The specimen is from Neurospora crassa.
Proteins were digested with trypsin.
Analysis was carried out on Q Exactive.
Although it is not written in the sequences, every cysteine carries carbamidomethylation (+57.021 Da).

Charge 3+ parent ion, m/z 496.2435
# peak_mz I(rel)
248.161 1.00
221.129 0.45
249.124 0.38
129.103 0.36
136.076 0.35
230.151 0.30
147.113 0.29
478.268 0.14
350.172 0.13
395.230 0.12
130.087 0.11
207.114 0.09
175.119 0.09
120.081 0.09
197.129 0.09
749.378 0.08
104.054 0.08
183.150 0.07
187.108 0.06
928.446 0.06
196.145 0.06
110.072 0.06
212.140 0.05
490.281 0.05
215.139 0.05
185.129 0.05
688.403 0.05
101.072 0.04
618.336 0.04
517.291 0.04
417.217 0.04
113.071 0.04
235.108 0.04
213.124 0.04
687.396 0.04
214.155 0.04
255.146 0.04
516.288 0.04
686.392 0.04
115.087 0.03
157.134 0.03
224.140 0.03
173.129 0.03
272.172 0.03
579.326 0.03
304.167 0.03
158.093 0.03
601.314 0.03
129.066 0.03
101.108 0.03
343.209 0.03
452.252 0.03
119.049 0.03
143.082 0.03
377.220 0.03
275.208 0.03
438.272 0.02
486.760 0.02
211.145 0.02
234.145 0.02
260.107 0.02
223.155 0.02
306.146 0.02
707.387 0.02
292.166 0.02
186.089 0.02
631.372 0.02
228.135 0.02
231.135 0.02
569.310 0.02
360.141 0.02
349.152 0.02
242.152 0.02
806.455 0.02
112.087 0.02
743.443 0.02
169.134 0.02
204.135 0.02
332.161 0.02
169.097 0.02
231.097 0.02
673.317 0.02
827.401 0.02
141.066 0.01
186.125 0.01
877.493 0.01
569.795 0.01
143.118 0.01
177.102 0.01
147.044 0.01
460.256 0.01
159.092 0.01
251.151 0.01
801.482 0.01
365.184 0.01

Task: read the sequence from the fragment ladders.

Precursor m/z 496.2435, charge 3+, neutral mass 1485.709 Da.

y ladder from the C-terminus, baseline water + proton = 19.018:
y1 147.113: +128.095 = K
y2 275.208: +128.095 = K
y3 438.272: +163.064 = Y
y4 569.310: +131.038 = M
y6 827.401: +258.091 = maybe E + E
y7 928.446: +101.045 = T
Whole peptide (MH+) minus the last y ion: 558.27 = a gap (residues unknown)

b series, read from the N-terminus, beginning at a proton (1.007):
b2 235.108: +234.101 = maybe A + Y, or F + S, or H + P; order not shown
b3 349.152: +114.044 = N

Across the two ladders, b 349.152 to the complement of y 928.446: 210.13 = maybe L/I + P; order not shown

Result: <234.101>N<210.13>T<258.091>MYKK, incomplete where a mass is shown.

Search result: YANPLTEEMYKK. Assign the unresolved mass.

- YA: calculated 234.100, observed 234.101
- PL: calculated 210.137, observed 210.13
- EE: calculated 258.085, observed 258.091
Total: 1485.717 Da calculated, 1485.709 Da from the precursor.

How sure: 99%
Peak identities:
mz,ion
129.103,y1-H2O
136.076,imm. Y
147.113,y1
130.087,y1-NH3
207.114,a2
104.054,imm. M
928.446,y7
235.108,b2
101.108,imm. K
275.208,y2
438.272,y3
569.310,y4
349.152,b3
827.401,y6
569.795,y9++